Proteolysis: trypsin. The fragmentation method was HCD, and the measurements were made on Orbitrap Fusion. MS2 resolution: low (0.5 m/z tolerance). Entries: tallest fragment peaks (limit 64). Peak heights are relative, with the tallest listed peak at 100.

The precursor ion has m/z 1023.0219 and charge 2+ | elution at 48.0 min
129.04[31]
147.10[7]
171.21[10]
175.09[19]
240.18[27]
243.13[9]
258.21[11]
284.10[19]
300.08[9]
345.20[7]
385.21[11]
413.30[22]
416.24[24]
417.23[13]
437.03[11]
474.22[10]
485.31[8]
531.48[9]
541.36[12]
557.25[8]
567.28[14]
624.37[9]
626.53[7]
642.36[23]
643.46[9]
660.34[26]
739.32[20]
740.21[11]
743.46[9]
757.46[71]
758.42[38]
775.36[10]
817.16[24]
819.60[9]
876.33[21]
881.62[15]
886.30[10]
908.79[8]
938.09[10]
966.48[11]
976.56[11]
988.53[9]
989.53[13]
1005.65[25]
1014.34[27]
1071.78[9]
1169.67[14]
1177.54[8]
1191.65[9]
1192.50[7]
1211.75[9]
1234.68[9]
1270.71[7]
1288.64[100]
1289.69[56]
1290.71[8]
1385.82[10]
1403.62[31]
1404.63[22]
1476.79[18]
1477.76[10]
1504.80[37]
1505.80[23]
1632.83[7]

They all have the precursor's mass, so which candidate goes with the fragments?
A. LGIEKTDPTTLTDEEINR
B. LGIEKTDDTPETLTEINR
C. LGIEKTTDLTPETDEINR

Choose A, LGIEKTDPTTLTDEEINR.

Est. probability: 99%
Fragment assignments: 1288.64 y11 | 757.46 b7 | 1289.69 y11 13C | 758.42 b7 13C | 1504.80 y13 | 1403.62 y12 | 1014.34 parent-H2O 2+ | 660.34 y5 | 817.16 y14 2+ | 1505.80 y13 13C | 642.36 b6 | 1404.63 y12 13C | 413.30 b4 | 876.33 y7 | 739.32 b7-H2O | 175.09 y1 | 284.10 b3 | 881.62 y15 2+ | 1169.67 b11 | 989.53 y8 | 541.36 b5 | 966.48 y17 2+ | 740.21 b7-H2O 13C | 385.21 a4 or y3-NH3 | 1385.82 b13 | 938.09 y16 2+ | 171.21 b2 | 775.36 y6 | 531.48 y4 | 624.37 b6-H2O | 643.46 b6 13C | 1191.65 y10 | 1632.83 y14 | 1270.71 b12 | 1192.50 y10 13C